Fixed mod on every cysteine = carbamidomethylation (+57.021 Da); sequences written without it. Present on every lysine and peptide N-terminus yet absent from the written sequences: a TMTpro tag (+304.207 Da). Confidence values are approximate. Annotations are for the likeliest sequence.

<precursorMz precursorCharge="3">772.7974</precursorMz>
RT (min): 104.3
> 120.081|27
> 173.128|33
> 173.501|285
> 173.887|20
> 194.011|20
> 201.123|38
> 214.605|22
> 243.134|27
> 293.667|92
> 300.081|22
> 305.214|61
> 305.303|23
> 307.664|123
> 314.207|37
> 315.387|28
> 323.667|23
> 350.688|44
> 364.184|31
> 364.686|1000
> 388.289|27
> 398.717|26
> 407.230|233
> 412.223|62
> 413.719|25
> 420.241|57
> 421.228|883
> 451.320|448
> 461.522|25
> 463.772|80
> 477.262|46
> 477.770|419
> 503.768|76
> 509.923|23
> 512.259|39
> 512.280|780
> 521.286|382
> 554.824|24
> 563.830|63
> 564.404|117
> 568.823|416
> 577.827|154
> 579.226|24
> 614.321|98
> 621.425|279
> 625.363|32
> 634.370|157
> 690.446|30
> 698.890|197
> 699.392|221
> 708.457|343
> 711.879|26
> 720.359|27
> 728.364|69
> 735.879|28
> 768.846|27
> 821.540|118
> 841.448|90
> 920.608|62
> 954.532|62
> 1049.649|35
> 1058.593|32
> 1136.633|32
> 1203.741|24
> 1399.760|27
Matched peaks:
| m/z | ion |
|---|---|
| 451.320 | y1 +K |
| 564.404 | y2 +I |
| 621.425 | y3 +G |
| 708.457 | y4 +S |
| 821.540 | y5 +L |
| 920.608 | y6 +V |
| 1049.649 | y7 +E |
| 420.241 | b1 +D |
| 477.262 | b2 +G |
| 614.321 | b3 +H |
| 307.664 | b3++ |
| 728.364 | b4 +N |
| 364.686 | b4++ |
| 841.448 | b5 +L |
| 421.228 | b5++ |
| 954.532 | b6 +I |
| 477.770 | b6++ |
| 521.286 | b7++ +S |
| 577.827 | b8++ +L |
| 634.370 | b9++ +L |
| 698.890 | b10++ +E |
| 690.446 | y4-H2O |
| 412.223 | b5-H2O++ |
| 512.280 | b7-H2O++ |
| 1136.633 | b8-H2O |
| 568.823 | b8-H2O++ |
| 625.363 | b9-H2O++ |
| 173.128 | int(IS-CO) |
| 201.123 | int(IS) |
| 243.134 | int(LE) |
| 314.207 | int(LIS) |
| 305.214 | whole tag |
| 699.392 | b10++ isotope |
Peptide call: DGHNLISLLEVLSGIK (confidence 0.99)
Theoretical neutral mass: 2315.3710 Da; Error: -0.3 ppm; Explained intensity: 82%; Backbone bonds with an ion: 15 of 15; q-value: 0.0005; Protein match: Microtubule-actin cross-linking factor 1 (Macf1, D3ZHV2)

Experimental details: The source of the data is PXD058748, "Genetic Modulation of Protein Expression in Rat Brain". The sample material stems from Rattus norvegicus. Recorded for this sample: material: whole brain. Digest: trypsin. Setup: Orbitrap Fusion, HCD.